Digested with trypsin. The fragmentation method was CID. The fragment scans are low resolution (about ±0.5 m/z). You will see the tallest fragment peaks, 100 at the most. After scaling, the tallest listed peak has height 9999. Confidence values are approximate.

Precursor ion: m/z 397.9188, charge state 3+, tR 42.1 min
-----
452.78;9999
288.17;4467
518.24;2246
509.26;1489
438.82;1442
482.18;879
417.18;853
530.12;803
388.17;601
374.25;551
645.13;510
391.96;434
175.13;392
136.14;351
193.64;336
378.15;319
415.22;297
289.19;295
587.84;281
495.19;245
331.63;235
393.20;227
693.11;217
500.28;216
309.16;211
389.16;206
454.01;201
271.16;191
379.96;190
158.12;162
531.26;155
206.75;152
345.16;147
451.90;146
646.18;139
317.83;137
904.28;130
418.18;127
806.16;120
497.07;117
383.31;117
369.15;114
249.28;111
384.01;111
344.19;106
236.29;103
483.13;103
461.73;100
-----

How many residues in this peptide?
Its length is 7 residues.

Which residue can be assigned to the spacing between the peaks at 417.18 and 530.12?
A residue mass of 113.08, that of leucine or isoleucine (L/I), matches the observed gap of 112.94.

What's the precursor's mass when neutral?
1190.735 Da, where the mass equals 3 times (m/z − 1.00728).

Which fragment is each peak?
175.13 = y1 +R, 288.17 = y2 +L, 417.18 = y3 +E, 530.12 = y4 +L, 193.64 = b1^2+ +[TMT6plex]-R, 331.63 = b3^2+ +IY, 388.17 = b4^2+ +L, 452.78 = b5^2+ +E, 509.26 = b6^2+ +L, 482.18 = b2-17, 500.28 = b6-18^2+, 391.96 = precursor-18^3+, 136.14 = Imm-Y, 418.18 = y3 iso1, 483.13 = b2-17 iso1, 531.26 = y4 iso1

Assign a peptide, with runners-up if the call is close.
[TMT6plex]-RIYLELR (high)

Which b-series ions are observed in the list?
b1, b3, b4, b5 and b6.

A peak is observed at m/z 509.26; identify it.
Assignment for m/z 509.26: b6^2+, i.e. the first 6 residues (RIYLEL), charge 2+.

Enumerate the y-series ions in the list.
y1, y2, y3 and y4.